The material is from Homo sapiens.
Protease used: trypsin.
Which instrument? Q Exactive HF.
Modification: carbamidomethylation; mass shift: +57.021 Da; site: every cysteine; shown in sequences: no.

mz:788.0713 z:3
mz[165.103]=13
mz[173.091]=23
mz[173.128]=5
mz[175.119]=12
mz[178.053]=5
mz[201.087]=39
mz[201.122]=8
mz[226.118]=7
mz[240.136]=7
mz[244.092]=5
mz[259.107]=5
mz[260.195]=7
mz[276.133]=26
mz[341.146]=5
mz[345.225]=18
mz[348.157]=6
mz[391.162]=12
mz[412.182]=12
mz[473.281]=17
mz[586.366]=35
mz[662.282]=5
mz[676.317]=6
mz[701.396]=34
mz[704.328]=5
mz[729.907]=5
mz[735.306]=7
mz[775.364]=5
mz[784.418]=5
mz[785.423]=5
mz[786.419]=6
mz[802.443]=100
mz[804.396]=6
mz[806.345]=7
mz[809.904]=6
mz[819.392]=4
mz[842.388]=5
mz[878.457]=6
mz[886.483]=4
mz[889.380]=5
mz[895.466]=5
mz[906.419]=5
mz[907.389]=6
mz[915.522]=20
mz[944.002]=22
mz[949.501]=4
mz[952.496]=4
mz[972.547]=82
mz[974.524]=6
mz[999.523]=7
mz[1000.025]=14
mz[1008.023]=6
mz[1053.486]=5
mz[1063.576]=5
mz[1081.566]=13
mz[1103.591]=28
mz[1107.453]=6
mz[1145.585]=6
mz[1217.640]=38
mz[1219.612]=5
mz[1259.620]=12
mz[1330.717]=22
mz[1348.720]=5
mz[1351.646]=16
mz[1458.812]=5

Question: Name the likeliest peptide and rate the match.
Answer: AEFQDALEKLNMGITDLQGLR
P(correct): 99%

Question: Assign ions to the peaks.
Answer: 173.091 is a2, 175.119 is y1, 201.087 is b2, 244.092 is internal QD, 276.133 is internal FQ, 345.225 is y3, 348.157 is b3, 391.162 is internal FQD, 473.281 is y4, 586.366 is y5, 662.282 is b6, 701.396 is y6, 729.907 is y13 2+, 775.364 is b7, 785.423 is y7-NH3, 802.443 is y7, 886.483 is y16 2+, 915.522 is y8, 944.002 is y17 2+, 972.547 is y9, 999.523 is y18-NH3 2+, 1000.025 is y18-NH3 2+ M+1, 1008.023 is y18 2+, 1081.566 is y19 2+, 1103.591 is y10, 1145.585 is b10, 1217.640 is y11, 1259.620 is b11, 1330.717 is y12, 1458.812 is y13

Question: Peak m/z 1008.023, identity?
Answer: The ion observed at m/z 1008.023 is y18 2+. It represents the last 18 residues (QDALEKLNMGITDLQGLR), charge 2+.

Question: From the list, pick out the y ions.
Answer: y1, y3, y4, y5, y6, y7, y8, y9, y10, y11, y12, y13, y16, y17, y18 and y19.